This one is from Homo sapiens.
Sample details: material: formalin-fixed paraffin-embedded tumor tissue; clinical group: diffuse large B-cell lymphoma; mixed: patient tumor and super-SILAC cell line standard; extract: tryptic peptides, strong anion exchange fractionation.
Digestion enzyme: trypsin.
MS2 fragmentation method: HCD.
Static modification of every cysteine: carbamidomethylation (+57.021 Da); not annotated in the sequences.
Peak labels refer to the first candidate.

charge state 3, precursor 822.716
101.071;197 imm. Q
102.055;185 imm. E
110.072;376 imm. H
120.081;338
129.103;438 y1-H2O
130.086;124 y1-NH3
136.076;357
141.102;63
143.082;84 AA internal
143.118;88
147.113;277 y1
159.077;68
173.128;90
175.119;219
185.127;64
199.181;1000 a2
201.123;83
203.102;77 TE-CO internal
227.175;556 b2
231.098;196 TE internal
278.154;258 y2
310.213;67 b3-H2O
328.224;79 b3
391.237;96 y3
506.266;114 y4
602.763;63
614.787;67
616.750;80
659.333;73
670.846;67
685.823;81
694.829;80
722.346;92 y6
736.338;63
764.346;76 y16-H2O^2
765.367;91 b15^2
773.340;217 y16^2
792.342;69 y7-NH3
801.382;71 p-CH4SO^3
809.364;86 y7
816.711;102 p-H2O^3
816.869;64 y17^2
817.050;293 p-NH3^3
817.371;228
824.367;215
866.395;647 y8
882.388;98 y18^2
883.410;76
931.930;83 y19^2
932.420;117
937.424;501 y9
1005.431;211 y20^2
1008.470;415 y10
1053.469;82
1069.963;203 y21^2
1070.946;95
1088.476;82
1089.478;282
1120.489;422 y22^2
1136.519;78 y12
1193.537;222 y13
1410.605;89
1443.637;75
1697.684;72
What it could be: {"LLTEM[Oxidation]VMSHSQGGAAAGSSEDLMK": "high"}
Formula: C100H168N28O38S3
Monoisotopic mass: 2465.1236 Da
Share of listed intensity explained: 71%
Protein: ADP-ribosylation factor-binding protein GGA1 (GGA1, Q9UJY5)
Location: 227-250
Species: Homo sapiens
Precursor neutral mass: 2465.126 Da